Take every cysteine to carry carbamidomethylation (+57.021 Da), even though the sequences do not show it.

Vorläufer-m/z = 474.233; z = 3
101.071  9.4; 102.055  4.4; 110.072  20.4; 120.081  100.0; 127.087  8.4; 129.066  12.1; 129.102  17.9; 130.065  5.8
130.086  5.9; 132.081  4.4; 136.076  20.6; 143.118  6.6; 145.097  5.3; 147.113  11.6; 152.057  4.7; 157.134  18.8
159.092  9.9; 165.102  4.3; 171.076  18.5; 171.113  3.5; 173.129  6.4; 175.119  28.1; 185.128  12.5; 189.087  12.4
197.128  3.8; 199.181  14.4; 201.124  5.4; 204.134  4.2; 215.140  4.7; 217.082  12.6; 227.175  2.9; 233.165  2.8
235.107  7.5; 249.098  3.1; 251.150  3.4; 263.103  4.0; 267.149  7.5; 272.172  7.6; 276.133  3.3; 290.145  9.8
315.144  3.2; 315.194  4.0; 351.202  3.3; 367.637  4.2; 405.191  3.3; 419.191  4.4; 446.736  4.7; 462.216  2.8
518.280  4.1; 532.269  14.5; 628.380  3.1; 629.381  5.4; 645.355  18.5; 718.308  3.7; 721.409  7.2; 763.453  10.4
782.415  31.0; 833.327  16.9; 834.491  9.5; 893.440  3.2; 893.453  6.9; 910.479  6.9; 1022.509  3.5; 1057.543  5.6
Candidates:
1) TDFFQHLLEDR, 99%
Mods: none; Matched intensity: 52%; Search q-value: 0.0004; Source protein: SEC24 homolog B, COPII coat complex component (Sec24b, Q80ZX0); Location: 1221-1231; Organism: Mus musculus; Residues the ladder does not order: T1-D2
Annotation: 120.081 (imm. F); 782.415 (y6); 175.119 (y1); 110.072 (imm. H); 645.355 (y5); 532.269 (y4); 199.181 (LL-28 internal); 217.082 (b2); 189.087 (a2); 290.145 (y2); 101.071 (imm. Q); 235.107 (DF-28 internal); 910.479 (y7); 893.453 (y7-17); 1057.543 (y8); 446.736 (y7-18^2); 419.191 (y3); 102.055 (imm. E); 263.103 (DF internal); 251.150 (HL internal); 276.133 (FQ internal); 227.175 (LL internal)

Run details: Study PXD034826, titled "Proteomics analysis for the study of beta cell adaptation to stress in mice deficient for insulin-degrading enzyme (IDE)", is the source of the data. Sample origin: Mus musculus. Experimental condition: strain: NOD; material: pancreatic islets. Protein cleavage by trypsin. Measurements were performed with timsTOF as the instrument. Processing: isotope clusters collapsed and converted to charge 1; other peaks left as measured.